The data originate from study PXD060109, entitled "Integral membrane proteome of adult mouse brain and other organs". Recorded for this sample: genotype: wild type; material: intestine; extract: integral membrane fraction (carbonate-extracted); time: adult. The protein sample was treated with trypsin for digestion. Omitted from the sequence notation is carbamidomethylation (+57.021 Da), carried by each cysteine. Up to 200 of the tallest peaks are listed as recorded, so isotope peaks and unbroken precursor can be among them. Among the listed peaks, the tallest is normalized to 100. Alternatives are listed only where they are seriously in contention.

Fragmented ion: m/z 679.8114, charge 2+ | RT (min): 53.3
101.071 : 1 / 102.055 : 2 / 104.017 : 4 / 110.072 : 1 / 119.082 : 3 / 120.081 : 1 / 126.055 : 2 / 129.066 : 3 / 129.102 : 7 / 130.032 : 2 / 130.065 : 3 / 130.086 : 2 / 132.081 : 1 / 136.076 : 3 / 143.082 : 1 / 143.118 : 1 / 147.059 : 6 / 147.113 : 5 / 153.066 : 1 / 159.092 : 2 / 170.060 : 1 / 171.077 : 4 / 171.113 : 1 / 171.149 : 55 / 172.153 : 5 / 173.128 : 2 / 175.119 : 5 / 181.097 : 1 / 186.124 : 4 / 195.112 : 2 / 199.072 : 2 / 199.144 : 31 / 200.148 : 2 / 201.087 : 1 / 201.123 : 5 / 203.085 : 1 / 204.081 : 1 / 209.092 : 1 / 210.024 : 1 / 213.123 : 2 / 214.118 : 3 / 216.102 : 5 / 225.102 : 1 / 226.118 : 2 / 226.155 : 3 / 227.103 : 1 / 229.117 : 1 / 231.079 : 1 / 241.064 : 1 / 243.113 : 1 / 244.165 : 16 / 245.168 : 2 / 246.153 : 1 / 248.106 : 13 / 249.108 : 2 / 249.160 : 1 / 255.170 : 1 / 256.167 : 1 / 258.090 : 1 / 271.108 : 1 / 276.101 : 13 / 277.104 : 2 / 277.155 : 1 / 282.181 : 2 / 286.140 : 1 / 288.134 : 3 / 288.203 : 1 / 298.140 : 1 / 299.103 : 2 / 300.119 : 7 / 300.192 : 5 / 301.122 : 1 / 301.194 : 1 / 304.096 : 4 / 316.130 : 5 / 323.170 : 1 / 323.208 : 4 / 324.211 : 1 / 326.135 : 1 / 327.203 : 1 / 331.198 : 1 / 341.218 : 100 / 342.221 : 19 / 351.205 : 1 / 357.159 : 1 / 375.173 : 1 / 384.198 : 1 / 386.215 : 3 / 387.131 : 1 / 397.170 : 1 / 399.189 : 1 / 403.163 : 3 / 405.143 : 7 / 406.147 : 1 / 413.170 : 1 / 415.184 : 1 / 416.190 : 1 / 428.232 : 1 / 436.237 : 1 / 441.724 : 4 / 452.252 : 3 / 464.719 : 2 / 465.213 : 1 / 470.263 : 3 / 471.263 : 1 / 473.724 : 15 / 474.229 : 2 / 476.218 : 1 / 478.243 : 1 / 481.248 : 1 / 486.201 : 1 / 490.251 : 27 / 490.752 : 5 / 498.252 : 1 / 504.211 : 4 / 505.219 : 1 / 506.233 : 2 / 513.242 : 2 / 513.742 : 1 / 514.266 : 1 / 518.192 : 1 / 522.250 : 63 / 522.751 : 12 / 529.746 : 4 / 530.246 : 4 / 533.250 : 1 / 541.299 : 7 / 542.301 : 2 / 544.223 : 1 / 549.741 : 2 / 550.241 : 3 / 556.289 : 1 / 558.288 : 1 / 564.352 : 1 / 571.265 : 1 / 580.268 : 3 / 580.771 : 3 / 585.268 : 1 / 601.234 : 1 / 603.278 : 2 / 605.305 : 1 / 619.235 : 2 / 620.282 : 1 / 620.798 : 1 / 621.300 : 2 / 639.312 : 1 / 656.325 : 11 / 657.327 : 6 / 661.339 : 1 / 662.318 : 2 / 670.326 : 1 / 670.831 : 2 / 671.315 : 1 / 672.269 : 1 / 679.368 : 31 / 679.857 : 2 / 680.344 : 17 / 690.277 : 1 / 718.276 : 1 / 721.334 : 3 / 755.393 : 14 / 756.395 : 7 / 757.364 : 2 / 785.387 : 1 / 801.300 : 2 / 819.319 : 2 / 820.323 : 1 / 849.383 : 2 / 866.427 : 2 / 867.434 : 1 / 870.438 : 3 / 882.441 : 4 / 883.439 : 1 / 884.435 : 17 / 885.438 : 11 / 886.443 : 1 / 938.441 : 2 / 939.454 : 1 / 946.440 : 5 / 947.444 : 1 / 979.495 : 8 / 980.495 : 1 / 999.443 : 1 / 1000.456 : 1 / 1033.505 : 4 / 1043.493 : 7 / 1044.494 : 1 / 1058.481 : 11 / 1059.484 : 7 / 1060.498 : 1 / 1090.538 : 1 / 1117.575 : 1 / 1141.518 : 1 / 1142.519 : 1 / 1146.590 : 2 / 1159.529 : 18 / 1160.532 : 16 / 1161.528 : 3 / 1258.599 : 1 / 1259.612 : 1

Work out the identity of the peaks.
y9^2 522.250 | y9-64^2 490.251 | y8^2 473.724 | y9^2 13C 522.751 | y9-64 979.495 | y9 1043.493 | y6-64 657.327 | y1 175.119 | y8 946.440 | y9-64^2 13C 490.752 | b2 316.130 | y8-64^2 441.724 | y8-64 882.441 | y6 721.334 | y3 386.215 | a2 288.134 | y8-18^2 464.719 | y8^2 13C 474.229 | imm(E) 102.055 | imm(W) 159.092 | y7 849.383 | y9-18^2 513.242 | y9 13C 1044.494 | imm(Q) 101.071 | y5 620.282 | y9-18^2 13C 513.742 | y7-64 785.387 | y7-18^2 416.190 | y8 13C 947.444 | y8-64 13C 883.439 | y8-17^2 465.213 | y9-64 13C 980.495 | y4 533.250

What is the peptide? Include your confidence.
1. WEPPQTSM[+15.9949]PNR - very high, 99%